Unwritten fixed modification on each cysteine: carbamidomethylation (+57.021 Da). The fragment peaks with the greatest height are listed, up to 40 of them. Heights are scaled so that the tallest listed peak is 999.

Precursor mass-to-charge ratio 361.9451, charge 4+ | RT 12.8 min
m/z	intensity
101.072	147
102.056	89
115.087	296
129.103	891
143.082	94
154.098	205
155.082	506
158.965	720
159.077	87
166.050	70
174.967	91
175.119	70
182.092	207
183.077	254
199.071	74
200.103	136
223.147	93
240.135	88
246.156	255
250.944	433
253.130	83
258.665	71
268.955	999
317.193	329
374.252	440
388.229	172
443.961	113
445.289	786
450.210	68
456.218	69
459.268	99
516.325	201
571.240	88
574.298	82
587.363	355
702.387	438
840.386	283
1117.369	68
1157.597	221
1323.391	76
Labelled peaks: y3 374.25, y4 445.29, y4²⁺ 223.15, y5 516.33, y5²⁺ 258.67, y6 587.36, y7 702.39, b2 200.10, y1-H2O 129.10, y11-NH3 1157.60, b2-H2O 182.09, b2-NH3 183.08, b3-H2O 253.13, b8-H2O 840.39, b9-H2O²⁺ 456.22, a1 101.07, imm. E 102.06
Best match: QAAQSEKDAAAARK
Certainty: high, 90%
Modified residues: none
Molecular formula: C58H101N21O22
Precursor error: +5.7 ppm
Share of listed intensity explained: 48%
Bond coverage: 6 of 13
From protein: P83100 family protein (HMPREF9195_00864, A0AA87NV34)
Location: 295-308
Order taken from the database: Q1-A2, A3-K7, A12-K14

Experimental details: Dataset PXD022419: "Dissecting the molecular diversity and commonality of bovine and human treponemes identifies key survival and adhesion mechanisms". Sample details: organism: Treponema sp. T19; material: cell pellet. Protein digestion was performed with trypsin. Measured on Q Exactive.